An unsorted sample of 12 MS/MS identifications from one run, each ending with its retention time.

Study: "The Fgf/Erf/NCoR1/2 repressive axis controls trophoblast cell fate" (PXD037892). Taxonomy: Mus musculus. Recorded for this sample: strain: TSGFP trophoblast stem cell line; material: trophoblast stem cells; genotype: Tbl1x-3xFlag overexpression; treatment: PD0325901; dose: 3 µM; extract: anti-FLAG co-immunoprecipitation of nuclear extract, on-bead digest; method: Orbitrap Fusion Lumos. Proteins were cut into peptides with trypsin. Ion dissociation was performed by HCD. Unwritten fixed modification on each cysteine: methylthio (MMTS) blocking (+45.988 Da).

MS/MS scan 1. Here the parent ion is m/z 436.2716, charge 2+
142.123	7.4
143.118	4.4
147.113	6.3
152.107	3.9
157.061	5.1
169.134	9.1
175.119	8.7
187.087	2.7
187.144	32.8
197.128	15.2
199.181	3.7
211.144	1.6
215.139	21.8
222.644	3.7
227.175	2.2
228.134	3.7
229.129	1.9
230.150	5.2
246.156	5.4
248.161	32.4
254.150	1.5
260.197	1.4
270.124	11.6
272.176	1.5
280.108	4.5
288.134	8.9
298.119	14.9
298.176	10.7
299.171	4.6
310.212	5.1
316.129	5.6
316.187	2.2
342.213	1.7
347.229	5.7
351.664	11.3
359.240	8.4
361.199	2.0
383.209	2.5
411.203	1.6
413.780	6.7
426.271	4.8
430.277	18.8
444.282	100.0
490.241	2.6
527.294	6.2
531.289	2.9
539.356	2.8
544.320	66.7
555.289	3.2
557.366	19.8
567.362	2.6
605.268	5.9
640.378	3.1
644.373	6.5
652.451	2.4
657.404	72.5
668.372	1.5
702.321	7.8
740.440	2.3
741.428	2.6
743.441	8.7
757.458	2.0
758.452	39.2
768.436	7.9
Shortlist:
* LTINALAR (near certain)
Interpreted peaks:
ion	m/z
y1	175.119
a2	187.144
b2-H2O	197.128
b2	215.139
internal IN	228.134
y2-NH3	229.129
y2	246.156
internal INA	299.171
b3-H2O	310.212
y3-NH3	342.213
y3	359.240
y4	430.277
y5-NH3	527.294
y5	544.320
y6-NH3	640.378
y6	657.404
y7-H2O	740.440
y7-NH3	741.428
y7	758.452
Probable co-eluting peptide: EWIPVTK (2+, m/z 436.75): y1 147.113, y2 248.161, b2 316.129, y3 347.229, y4 444.282, y5 557.366, y6 743.441
RT (min): 84.4

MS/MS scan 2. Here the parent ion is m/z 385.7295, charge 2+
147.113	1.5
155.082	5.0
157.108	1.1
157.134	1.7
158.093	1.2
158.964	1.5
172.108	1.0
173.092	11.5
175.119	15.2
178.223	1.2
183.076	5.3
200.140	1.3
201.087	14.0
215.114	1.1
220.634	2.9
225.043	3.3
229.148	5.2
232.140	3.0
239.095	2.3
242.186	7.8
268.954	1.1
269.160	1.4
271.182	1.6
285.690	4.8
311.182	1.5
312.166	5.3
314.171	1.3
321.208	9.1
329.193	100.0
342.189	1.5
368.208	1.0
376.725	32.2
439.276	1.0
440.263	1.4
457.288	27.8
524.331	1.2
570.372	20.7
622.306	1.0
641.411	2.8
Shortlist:
* EALKPGR (near certain)
Interpreted peaks:
ion	m/z
internal PG	155.082
y1-H2O	157.108
y1-NH3	158.093
a2	173.092
y1	175.119
b2-H2O	183.076
b2	201.087
y2-NH3	215.114
y4-NH3²⁺	220.634
y4²⁺	229.148
y2	232.140
internal LK	242.186
y5²⁺	285.690
y3-H2O	311.182
y3-NH3	312.166
b3	314.171
y6²⁺	321.208
y3	329.193
prec-H2O²⁺	376.725
y4-H2O	439.276
y4-NH3	440.263
y4	457.288
y5	570.372
y6	641.411
RT (min): 14.3

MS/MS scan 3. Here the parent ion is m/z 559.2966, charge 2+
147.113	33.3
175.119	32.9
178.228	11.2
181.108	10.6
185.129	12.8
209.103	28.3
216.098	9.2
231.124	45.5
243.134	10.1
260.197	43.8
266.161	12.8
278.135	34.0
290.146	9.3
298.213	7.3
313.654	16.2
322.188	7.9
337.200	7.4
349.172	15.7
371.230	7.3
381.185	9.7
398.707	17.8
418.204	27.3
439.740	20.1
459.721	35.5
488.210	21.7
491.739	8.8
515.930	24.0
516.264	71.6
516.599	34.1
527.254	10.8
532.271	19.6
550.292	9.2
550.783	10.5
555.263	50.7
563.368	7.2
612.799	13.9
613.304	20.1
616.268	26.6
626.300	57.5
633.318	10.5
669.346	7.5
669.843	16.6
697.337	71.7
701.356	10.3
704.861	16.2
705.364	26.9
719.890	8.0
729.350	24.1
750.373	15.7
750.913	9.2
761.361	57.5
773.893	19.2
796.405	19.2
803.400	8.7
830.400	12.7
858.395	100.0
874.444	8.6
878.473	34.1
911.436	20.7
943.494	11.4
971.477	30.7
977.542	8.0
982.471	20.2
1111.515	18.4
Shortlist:
* RSEDQIELK (near certain)
Interpreted peaks:
ion	m/z
y1	147.113
y2	260.197
y3-H2O	371.230
b4	488.210
prec-H2O²⁺	550.292
prec-NH3²⁺	550.783
b5	616.268
a6	701.356
b6	729.350
a7	830.400
b7	858.395
y7	874.444
b8	971.477
Probable co-eluting peptide: KHALLEADVAAHQDR (3+, m/z 558.63): y1 175.119, b2 266.161, y2 290.146, b3 337.200, y3 418.204, y4 555.263, b5 563.368, y5 626.300, y6 697.337, y7 796.405, b8 878.473, y8 911.436, b9 977.542, y9 982.471, y10 1111.515
RT (min): 39.0

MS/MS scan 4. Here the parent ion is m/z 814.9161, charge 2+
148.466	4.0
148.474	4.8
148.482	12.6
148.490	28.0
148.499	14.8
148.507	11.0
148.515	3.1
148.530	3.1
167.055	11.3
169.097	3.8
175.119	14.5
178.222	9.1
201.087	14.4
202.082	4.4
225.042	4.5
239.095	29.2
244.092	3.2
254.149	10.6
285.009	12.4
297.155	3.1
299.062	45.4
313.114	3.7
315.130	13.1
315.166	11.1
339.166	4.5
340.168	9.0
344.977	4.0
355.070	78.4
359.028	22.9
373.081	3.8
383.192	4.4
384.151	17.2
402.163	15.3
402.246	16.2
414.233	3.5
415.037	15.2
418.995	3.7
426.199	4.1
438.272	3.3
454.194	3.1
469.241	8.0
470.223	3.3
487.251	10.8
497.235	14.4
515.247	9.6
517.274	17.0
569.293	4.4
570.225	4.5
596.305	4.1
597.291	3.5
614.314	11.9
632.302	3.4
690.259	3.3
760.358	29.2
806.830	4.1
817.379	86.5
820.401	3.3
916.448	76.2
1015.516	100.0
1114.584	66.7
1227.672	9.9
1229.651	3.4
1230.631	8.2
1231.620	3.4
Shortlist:
* AENSLVVVGGADDNLR (near certain)
Interpreted peaks:
ion	m/z
y1	175.119
b2	201.087
internal NS	202.082
internal EN	244.092
internal NSL-H2O	297.155
b3	315.130
internal NSL	315.166
b4-H2O	384.151
b4	402.163
y3	402.246
internal NSLV	414.233
a5	487.251
b5-H2O	497.235
b5	515.247
y4	517.274
b6-H2O	596.305
b6-NH3	597.291
b6	614.314
y5	632.302
y7	760.358
y8	817.379
y9	916.448
y10	1015.516
y11	1114.584
y12	1227.672
RT (min): 101.4

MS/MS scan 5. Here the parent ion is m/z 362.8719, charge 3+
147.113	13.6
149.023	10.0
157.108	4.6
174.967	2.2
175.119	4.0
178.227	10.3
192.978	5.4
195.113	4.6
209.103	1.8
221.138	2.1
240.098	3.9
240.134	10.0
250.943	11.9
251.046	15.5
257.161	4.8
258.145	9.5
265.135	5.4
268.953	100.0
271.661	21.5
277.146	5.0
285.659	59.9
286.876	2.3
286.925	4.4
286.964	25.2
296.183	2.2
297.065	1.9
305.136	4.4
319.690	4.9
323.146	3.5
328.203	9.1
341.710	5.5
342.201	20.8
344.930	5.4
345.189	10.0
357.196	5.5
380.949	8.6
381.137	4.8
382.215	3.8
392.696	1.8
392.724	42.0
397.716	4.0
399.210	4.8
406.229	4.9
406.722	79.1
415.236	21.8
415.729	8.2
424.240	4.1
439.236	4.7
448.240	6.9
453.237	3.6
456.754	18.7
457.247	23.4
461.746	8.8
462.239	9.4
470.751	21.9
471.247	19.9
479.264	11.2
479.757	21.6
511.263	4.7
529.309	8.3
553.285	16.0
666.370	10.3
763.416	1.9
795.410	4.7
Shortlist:
* RRQEIEQK (near certain)
Interpreted peaks:
ion	m/z
y1	147.113
b2²⁺	157.108
b3²⁺	221.138
y2-H2O	257.161
y2-NH3	258.145
b4-NH3²⁺	277.146
b4²⁺	285.659
b2-NH3	296.183
b5²⁺	342.201
prec-NH3³⁺	357.196
b6-H2O²⁺	397.716
b6²⁺	406.722
b3-NH3	424.240
b7-H2O²⁺	461.746
b7-NH3²⁺	462.239
b7²⁺	470.751
b4-NH3	553.285
b5-NH3	666.370
b6-NH3	795.410
RT (min): 7.5

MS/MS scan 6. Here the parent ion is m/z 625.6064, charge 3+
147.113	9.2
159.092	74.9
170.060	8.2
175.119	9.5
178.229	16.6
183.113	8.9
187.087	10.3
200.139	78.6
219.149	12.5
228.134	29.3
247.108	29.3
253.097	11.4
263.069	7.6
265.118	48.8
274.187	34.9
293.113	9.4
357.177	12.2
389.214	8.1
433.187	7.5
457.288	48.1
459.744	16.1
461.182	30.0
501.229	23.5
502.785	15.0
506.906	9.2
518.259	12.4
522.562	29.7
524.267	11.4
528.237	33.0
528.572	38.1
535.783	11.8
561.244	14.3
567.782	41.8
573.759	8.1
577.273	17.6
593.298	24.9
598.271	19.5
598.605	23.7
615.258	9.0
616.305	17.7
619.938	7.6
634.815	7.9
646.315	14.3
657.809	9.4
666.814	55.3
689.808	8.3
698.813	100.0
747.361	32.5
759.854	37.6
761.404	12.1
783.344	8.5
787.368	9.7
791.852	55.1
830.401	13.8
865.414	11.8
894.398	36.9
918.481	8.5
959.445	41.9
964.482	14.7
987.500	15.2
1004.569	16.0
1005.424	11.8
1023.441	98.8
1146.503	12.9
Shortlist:
* EYWM[Oxidation]DSEGEM[Oxidation]KPGRK (near certain)
Interpreted peaks:
ion	m/z
y1	147.113
W immonium	159.092
a2	265.118
b2	293.113
y4	457.288
y8²⁺	459.744
b3-H2O	461.182
y9²⁺	524.267
y13³⁺	528.237
y13³⁺ 13C	528.572
y10-CH4SO²⁺	535.783
y10²⁺	567.782
y12-CH4SO²⁺	666.814
y12-H2O²⁺	689.808
y12²⁺	698.813
y13-CH4SO²⁺	759.854
y13-NH3²⁺	783.344
y13²⁺	791.852
y8	918.481
RT (min): 43.7

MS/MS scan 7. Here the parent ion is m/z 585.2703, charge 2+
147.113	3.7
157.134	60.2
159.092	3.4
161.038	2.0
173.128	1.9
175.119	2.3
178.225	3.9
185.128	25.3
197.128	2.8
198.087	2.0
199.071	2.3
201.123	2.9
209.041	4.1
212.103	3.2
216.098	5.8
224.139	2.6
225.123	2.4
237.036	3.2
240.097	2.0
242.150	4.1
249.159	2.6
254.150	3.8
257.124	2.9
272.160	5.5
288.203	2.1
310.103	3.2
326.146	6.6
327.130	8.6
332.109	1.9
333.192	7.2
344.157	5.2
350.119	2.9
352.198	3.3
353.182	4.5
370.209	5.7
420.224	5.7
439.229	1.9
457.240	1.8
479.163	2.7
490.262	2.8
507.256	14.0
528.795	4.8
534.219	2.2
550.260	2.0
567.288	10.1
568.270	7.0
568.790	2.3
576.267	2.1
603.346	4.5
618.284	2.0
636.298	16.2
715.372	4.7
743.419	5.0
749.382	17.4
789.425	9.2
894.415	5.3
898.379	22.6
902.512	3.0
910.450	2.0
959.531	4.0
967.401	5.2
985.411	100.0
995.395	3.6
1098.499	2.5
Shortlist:
* ALSCLESSWK (near certain)
Interpreted peaks:
ion	m/z
y1	147.113
a2	157.134
W immonium	159.092
internal LS-CO	173.128
b2	185.128
internal LS	201.123
internal SC-CO	209.041
internal SC	237.036
b3-H2O	254.150
b3	272.160
internal LSC-H2O	332.109
y2	333.192
internal LSC	350.119
y3	420.224
internal SCLE	479.163
y4	507.256
prec-H2O²⁺	576.267
y5-H2O	618.284
y5	636.298
y6	749.382
y7	898.379
y8-H2O	967.401
y8	985.411
y9	1098.499
RT (min): 123.6

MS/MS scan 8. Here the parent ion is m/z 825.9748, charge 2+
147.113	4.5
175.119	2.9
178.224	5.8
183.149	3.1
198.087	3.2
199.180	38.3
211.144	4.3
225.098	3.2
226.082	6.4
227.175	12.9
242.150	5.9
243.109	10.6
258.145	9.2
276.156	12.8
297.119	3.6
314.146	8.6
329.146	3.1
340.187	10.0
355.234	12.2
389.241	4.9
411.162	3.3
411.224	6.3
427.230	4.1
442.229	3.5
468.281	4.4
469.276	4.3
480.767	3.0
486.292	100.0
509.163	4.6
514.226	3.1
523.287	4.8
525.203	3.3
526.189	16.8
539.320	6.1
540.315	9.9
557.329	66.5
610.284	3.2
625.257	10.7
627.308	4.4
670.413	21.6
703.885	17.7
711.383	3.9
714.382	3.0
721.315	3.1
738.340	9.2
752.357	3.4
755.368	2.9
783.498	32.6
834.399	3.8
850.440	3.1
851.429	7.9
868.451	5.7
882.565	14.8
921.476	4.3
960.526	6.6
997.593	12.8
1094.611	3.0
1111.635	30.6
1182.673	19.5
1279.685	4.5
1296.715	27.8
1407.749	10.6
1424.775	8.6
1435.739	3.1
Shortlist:
* LIQNANDVLIAPLEK (near certain)
Interpreted peaks:
ion	m/z
y1	147.113
internal PL-CO	183.149
a2	199.180
internal PL	211.144
b2	227.175
internal IQ	242.150
internal QN	243.109
y2-H2O	258.145
y2	276.156
internal QNA	314.146
internal NDV	329.146
internal PLE	340.187
b3	355.234
y3	389.241
internal APLE	411.224
internal IQNA	427.230
internal NDVL	442.229
y4-H2O	468.281
b4	469.276
y4	486.292
b5-NH3	523.287
y5-H2O	539.320
b5	540.315
y5	557.329
y6	670.413
y13-H2O²⁺	703.885
b7-NH3	752.357
y7	783.498
b8-H2O	850.440
b8-NH3	851.429
b8	868.451
y8	882.565
y9	997.593
b10	1094.611
y10	1111.635
y11	1182.673
y12-NH3	1279.685
y12	1296.715
y13-NH3	1407.749
y13	1424.775
RT (min): 129.4

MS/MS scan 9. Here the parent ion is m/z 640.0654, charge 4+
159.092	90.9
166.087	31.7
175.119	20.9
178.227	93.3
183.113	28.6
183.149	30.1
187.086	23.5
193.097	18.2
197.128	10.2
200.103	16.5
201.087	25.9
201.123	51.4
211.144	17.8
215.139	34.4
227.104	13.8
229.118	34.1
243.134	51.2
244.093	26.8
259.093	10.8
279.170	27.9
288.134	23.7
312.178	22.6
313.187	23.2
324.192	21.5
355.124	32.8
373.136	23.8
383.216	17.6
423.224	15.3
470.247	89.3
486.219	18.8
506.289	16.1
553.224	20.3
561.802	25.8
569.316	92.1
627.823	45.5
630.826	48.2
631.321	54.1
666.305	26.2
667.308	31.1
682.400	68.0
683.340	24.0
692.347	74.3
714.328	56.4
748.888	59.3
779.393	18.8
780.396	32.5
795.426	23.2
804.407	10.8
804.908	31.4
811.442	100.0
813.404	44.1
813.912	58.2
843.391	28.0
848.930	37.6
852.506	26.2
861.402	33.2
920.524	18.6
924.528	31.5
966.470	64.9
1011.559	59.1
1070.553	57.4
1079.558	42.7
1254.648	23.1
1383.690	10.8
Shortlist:
* EVIEENFAELEDQSLEIVSAHR (near certain)
Interpreted peaks:
ion	m/z
y1	175.119
internal AE	201.087
a2	201.123
internal IE-CO	215.139
b2	229.118
internal IE	243.134
internal EN	244.093
internal EE	259.093
y2	312.178
b3-H2O	324.192
internal EEN-H2O	355.124
internal EEN	373.136
y3	383.216
y4	470.247
internal IEEN	486.219
y10-NH3²⁺	561.802
y5	569.316
y11²⁺	627.823
y6	682.400
y12-H2O²⁺	683.340
y12²⁺	692.347
b6	714.328
y13²⁺	748.888
y14-H2O²⁺	804.407
y7	811.442
y14²⁺	813.404
y14²⁺ 13C	813.912
b7-H2O	843.391
y15²⁺	848.930
b7	861.402
y8	924.528
y9	1011.559
y11	1254.648
y12	1383.690
RT (min): 169.5

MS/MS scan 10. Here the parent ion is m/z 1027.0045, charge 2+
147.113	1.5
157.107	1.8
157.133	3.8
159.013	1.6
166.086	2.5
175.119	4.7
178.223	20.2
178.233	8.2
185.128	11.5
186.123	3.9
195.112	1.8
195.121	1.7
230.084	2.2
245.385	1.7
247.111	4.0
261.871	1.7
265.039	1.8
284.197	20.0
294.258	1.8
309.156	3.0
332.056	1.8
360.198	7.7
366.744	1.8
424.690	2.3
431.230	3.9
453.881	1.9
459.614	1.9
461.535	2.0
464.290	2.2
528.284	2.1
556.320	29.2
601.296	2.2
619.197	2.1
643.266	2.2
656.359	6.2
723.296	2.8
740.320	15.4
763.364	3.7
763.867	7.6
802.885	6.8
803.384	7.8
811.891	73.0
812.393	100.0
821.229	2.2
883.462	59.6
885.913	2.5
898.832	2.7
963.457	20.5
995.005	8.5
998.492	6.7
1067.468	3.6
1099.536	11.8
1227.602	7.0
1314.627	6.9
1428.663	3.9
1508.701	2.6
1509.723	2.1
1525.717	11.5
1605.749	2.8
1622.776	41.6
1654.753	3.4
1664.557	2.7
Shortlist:
* ALVM[Oxidation]PPNSQTDPTEPVGGAR (near certain)
Interpreted peaks:
ion	m/z
y1-H2O	157.107
a2	157.133
y1	175.119
b2	185.128
internal PP	195.112
internal VM[Oxidation]	247.111
b3	284.197
internal PPN	309.156
y4	360.198
b4	431.230
b5-CH4SO	464.290
b5	528.284
y6	556.320
internal PNSQTD	643.266
y15²⁺	763.364
y16-H2O²⁺	802.885
y16-NH3²⁺	803.384
y16²⁺	811.891
y16²⁺ 13C	812.393
y9	883.462
prec-CH4SO²⁺	995.005
y10	998.492
y11	1099.536
y12	1227.602
y13	1314.627
y14	1428.663
y15-NH3	1508.701
y15	1525.717
y16-NH3	1605.749
y16	1622.776
RT (min): 86.9

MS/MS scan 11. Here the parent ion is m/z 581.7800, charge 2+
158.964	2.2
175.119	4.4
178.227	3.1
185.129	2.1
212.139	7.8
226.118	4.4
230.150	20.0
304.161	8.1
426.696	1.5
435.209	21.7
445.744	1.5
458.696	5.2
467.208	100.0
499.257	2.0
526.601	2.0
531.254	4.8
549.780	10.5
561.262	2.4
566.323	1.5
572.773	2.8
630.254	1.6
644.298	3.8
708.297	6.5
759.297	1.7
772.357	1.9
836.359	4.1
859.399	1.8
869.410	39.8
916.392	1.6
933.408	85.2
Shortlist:
* TKPQM[Oxidation]QEER (near certain)
Interpreted peaks:
ion	m/z
y1	175.119
b2-H2O	212.139
internal PQ	226.118
b2	230.150
y2	304.161
y7-CH4SO²⁺	435.209
y7-NH3²⁺	458.696
y7²⁺	467.208
y8-CH4SO²⁺	499.257
y8²⁺	531.254
prec-CH4SO²⁺	549.780
y4	561.262
prec-H2O²⁺	572.773
internal PQM[Oxidation]QE	630.254
y5-CH4SO	644.298
y5	708.297
internal PQM[Oxidation]QEE	759.297
y6-CH4SO	772.357
y6	836.359
b7	859.399
y7-CH4SO	869.410
y7	933.408
RT (min): 7.1

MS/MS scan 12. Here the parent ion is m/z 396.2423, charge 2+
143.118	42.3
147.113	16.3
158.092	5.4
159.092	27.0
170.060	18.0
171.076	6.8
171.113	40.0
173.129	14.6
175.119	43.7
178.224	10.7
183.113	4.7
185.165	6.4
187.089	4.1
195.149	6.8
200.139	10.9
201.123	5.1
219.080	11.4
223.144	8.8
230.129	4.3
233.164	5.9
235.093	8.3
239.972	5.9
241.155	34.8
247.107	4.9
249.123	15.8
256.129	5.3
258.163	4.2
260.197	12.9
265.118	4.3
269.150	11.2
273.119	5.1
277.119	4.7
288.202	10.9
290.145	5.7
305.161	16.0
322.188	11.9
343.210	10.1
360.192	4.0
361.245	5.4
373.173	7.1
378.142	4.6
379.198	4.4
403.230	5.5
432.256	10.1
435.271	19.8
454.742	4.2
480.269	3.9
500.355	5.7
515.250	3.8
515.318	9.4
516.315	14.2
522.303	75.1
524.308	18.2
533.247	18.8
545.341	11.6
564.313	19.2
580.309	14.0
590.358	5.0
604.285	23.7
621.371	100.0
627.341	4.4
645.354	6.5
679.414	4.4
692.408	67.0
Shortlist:
* VAVSLFR (near certain)
Interpreted peaks:
ion	m/z
a2	143.118
y1-NH3	158.092
b2	171.113
internal SL-CO	173.129
y1	175.119
internal SL-H2O	183.113
internal SL	201.123
y2-NH3	305.161
y2	322.188
y3	435.271
y4	522.303
y5	621.371
y6	692.408
RT (min): 93.5